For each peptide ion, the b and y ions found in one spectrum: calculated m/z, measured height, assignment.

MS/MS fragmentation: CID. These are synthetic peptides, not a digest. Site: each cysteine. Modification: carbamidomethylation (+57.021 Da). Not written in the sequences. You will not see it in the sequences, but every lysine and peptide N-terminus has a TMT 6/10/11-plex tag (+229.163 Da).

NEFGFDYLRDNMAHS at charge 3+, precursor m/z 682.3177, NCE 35
243.109|20 y2
472.224|10 y8^2
473.256|30 b2
553.756|80 y9^2
559.229|20 y5
611.269|20 y10^2
620.324|30 b3
674.256|20 y6
743.862|110 b10^2
786.849|20 y13^2
800.883|100 b11^2
851.370|10 y14^2
866.404|230 b12^2
901.922|999 b13^2
939.441|110 b6
943.441|20 y8

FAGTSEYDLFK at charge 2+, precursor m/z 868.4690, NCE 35
376.276|949 y1
377.239|130 b1
457.763|20 y5^2
505.297|470 b3
522.284|70 y6^2
523.344|10 y2
606.345|999 b4
616.324|20 y8^2
636.428|10 y3
680.353|80 y10^2
693.377|10 b5
751.455|50 y4
822.419|330 b6
1130.593|330 y7
1213.594|150 b9
1231.641|280 y8
1359.699|50 y10
1360.662|699 b10

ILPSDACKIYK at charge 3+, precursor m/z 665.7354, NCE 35
343.254|240 b1
376.276|90 y1
456.338|290 b2
505.344|50 y4^2
539.339|120 y2
585.359|40 y5^2
620.878|999 y6^2
652.423|70 y3
672.391|70 b8^2
678.391|20 y7^2
721.908|40 y8^2
728.934|170 b9^2
755.450|460 b5
770.434|899 y9^2
810.465|60 b10^2
826.976|549 y10^2
986.518|10 b7

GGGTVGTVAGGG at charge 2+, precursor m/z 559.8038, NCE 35
190.082|103 y3
261.119|410 y4
360.188|179 y5
401.235|26 b3
461.235|51 y6
502.282|154 b4
518.257|307 y7
601.351|410 b5
617.325|77 y8
658.372|77 b6
718.373|26 y9
759.420|307 b7
858.488|999 b8
929.525|410 b9

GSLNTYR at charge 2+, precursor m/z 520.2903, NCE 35
175.119|420 y1
287.192|70 b1
333.682|20 y5^2
338.182|170 y2
374.224|140 b2
377.198|20 y6^2
439.230|60 y3
487.308|320 b3
553.273|80 y4
601.351|679 b4
666.357|100 y5
702.398|999 b5
753.389|100 y6
865.462|629 b6

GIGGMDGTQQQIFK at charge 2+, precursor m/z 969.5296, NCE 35
287.192|12 b1
376.276|139 y1
400.276|70 b2
457.297|35 b3
514.319|58 b4
523.344|209 y2
636.428|105 y3
645.359|93 b5
760.386|999 b6
764.487|81 y4
769.895|12 y12^2
817.408|35 b7
826.437|12 y13^2
892.545|93 y5
918.455|70 b8
1020.604|70 y6
1046.514|70 b9
1121.652|35 y7
1174.572|81 b10
1178.673|883 y8
1293.700|116 y9
1302.631|128 b11
1415.715|163 b12
1424.740|23 y10
1481.762|35 y11
1538.783|116 y12
1562.783|116 b13
1651.868|23 y13

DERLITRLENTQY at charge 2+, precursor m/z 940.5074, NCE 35
345.197|40 b1
474.240|20 b2
557.333|10 b7^2
613.875|20 b8^2
630.341|10 b3
678.396|90 b9^2
703.891|110 y11^2
735.417|20 b10^2
743.425|10 b4
768.412|999 y12^2
785.941|20 b11^2
849.970|80 b12^2
856.509|10 b5
923.458|70 y7
1024.506|20 y8
1113.658|10 b7
1137.590|20 y9
1250.674|40 y10
1406.775|10 y11
1535.818|20 y12

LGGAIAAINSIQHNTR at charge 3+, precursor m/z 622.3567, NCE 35
175.119|30 y1
276.167|40 y2
328.167|30 y5^2
343.254|40 b1
384.709|40 y6^2
390.210|130 y3
400.276|30 b2
428.225|130 y7^2
457.297|50 b3
485.247|160 y8^2
527.268|340 y4
528.334|260 b4
541.789|170 y9^2
577.307|200 y10^2
612.826|190 y11^2
641.418|370 b5
655.327|450 y5
704.886|80 y13^2
712.456|290 b6
733.397|80 y14^2
738.430|210 b13^2
761.908|250 y15^2
768.411|250 y6
783.493|739 b7
795.452|170 b14^2
845.976|360 b15^2
855.443|999 y7
896.577|210 b8
969.486|410 y8
1010.620|60 b9
1082.570|50 y9
1097.652|20 b10
1153.607|20 y10
1210.736|10 b11
1224.644|10 y11
1338.794|20 b12

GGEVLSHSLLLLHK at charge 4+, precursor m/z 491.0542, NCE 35
188.642|10 y1^2
257.171|639 y2^2
284.867|20 y5^3
287.192|20 b1
313.713|170 y3^2
322.562|10 y6^3
344.213|60 b2
351.573|10 y7^3
370.255|60 y4^2
376.276|989 y1
397.259|490 y8^3
426.797|529 y5^2
455.253|180 b7^2
463.964|250 y10^3
473.256|559 b3
483.339|260 y6^2
496.987|30 y11^3
498.769|140 b8^2
513.335|599 y2
526.855|829 y7^2
529.314|260 b13^3
540.001|50 y12^3
555.311|280 b9^2
572.324|659 b4
595.385|589 y8^2
611.853|999 b10^2
626.419|140 y3
638.901|909 y9^2
668.395|899 b11^2
685.408|310 b5
695.443|110 y10^2
724.937|260 b12^2
739.503|60 y4
744.977|100 y11^2
772.440|230 b6
852.587|20 y5

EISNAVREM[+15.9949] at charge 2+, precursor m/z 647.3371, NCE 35
295.096|30 y2
359.213|490 b1
368.176|20 y6^2
451.197|60 y3
472.297|280 b2
500.293|769 b7^2
550.265|50 y4
559.329|130 b3
564.814|999 b8^2
621.302|80 y5
673.372|210 b4
735.345|80 y6
744.409|460 b5
822.377|320 y7
843.477|589 b6
935.461|400 y8
999.578|20 b7
1128.621|30 b8